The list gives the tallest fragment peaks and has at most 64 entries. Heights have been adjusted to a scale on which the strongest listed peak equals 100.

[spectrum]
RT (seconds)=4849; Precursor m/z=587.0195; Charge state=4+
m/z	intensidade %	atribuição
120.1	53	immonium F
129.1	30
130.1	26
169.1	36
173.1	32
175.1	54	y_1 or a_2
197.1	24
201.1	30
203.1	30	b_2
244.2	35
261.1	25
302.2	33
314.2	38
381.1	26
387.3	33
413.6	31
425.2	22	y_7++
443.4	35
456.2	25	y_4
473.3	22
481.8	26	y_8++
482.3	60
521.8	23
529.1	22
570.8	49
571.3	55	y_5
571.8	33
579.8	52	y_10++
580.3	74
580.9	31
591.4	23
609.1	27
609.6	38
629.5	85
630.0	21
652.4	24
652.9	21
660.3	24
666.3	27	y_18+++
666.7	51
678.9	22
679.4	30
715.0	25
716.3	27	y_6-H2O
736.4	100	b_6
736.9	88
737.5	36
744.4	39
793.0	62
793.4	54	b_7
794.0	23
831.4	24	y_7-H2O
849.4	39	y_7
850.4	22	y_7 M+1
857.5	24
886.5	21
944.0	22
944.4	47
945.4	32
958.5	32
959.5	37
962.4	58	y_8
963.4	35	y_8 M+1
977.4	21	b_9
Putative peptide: DSFDDRGPSLN[Ammonia-loss]PVLDYDHGSR, moderate

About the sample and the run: Source organism: Homo sapiens. The protease used was trypsin. Instrument and fragmentation method: Orbitrap Fusion Lumos, HCD. Fragment m/z values are accurate only to about 0.5.